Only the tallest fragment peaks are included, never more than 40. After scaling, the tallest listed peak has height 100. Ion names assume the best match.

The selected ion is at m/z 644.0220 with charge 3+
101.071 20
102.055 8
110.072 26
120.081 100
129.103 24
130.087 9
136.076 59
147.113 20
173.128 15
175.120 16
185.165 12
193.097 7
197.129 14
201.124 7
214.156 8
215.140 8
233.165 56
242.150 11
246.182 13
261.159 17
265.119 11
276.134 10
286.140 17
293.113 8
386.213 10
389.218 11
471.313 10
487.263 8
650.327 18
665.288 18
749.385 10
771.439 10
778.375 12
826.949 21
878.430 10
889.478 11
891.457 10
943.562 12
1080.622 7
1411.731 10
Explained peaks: 147.113: y1, 246.182: y2, 943.562: y9, 1080.622: y10, 771.439: y14 2+, 261.159: b2, 389.218: b3, 129.103: y1-H2O, 130.087: y1-NH3, 1411.731: y13-NH3, 826.949: y15-NH3 2+, 233.165: a2, 214.156: QL-CO internal, 242.150: QL internal, 276.134: FQ internal, 101.071: Q immonium, 110.072: H immonium, 120.081: F immonium, 136.076: Y immonium
Matches:
#1 LFQLQGYHATGLNQIVK, 0.90
Formula: C89H140N24O24
Calculated mass: 1929.0472 Da
Mass error: -1.6 ppm
Matched intensity: 65%
Cleavages seen: 6 of 16
Protein match: Uncharacterized HTH-type transcriptional regulator YxaF (yxaF, P42105)
Protein's organism: Bacillus subtilis
Order not shown by the fragments: L1-F2, L4-Y7, A9-I15

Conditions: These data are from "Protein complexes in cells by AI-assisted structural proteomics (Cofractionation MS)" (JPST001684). Origin (species): Bacillus subtilis subsp. subtilis str. 168. The proteins were cleaved with trypsin. Instrument | Q Exactive.